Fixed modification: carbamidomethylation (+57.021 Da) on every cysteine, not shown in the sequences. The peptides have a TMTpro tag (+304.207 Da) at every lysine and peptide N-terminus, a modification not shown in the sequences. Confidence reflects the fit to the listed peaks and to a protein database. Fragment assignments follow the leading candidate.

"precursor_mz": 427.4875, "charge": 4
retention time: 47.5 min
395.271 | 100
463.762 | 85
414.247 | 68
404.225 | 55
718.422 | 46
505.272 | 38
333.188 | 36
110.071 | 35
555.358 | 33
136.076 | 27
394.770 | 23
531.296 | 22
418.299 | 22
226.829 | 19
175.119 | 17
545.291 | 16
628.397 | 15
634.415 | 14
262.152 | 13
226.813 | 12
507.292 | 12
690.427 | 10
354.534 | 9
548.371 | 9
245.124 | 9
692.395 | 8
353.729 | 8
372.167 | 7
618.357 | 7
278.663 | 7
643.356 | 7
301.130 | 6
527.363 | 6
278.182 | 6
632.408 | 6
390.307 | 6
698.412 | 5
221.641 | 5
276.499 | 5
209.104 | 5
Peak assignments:
- y(1), 175.119
- y(2), 262.152
- y(3), 333.188
- y(4), 404.225
- y(5), 505.272
- y(6), 618.357
- b(1), 418.299
- b(2), 555.358
- b(2)(2+), 278.182
- b(3), 718.422
- b(5)(2+), 463.762
- b(6)(2+), 545.291
- y(2)-NH3, 245.124
- b(8)-H2O(2+), 643.356
- a(1), 390.307
- a(2), 527.363
- a(3), 690.427
- internal HA, 209.104
- internal HY, 301.130
- internal YHA, 372.167
- Imm-H, 110.071
- Imm-Y, 136.076
Rank 1: LHYHAYLTAASR (near certain, 99%)
Elemental formula: C72[13C]7H120N20[15N]2O20 | Monoisotopic mass: 1705.9225 Da | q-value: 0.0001 | Precursor neutral mass: 1705.921 Da | Stretches of unproven order: H4-A5

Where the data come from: Protease for the digest: trypsin. Acquisition instrument: Orbitrap Fusion Lumos.